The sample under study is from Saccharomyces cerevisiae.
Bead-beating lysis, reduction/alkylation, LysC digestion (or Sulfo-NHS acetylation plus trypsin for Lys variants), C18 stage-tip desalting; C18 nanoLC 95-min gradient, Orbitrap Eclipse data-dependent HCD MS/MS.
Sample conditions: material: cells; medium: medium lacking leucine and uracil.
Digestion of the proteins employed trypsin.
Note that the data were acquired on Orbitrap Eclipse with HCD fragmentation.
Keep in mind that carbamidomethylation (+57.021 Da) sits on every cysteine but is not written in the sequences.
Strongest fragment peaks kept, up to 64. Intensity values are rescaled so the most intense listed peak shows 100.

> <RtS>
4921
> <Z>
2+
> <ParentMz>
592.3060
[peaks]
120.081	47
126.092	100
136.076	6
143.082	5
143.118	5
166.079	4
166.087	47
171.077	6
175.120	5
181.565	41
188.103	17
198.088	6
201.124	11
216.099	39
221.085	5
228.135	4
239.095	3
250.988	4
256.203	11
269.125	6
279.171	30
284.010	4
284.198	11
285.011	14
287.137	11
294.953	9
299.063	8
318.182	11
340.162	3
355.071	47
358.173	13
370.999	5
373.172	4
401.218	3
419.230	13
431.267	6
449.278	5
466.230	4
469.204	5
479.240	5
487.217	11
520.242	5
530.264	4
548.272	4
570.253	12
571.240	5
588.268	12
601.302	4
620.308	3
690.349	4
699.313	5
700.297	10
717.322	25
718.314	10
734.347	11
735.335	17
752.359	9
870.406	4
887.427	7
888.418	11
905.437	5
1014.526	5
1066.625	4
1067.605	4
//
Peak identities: y1 166.087, y2 279.171, y3 449.278, b2 216.099, b3 287.137, b4 358.173, b5 487.217, b6 588.268, b7 735.335, b8 905.437, y3-H2O 431.267, b2-H2O 198.088, b3-H2O 269.125, b4-H2O 340.162, b5-H2O 469.204, b6-H2O 570.253, b6-NH3 571.240, b7-H2O 717.322, b7-NH3 718.314, b8-H2O 887.427, b8-NH3 888.418, a2 188.103, int(AA) 143.082, int(K(ac)L-CO) 256.203, int(K(ac)L) 284.198, int(FK(ac)) 318.182, int(TAAE) 373.172, int(TFK(ac)-H2O) 401.218, int(TFK(ac)) 419.230, int(ETFK(ac)) 548.272, imm(F) 120.081, imm(K(ac)-NH3) 126.092, imm(K(ac)) 143.118
Ranking:
* NTAAETFK(ac)LF (99%)
Modifications: acetylation on K8 | Molecular formula: C55H82N12O17 | Calculated monoisotopic mass: 1182.5921 Da | Backbone bonds with an ion: 8 of 9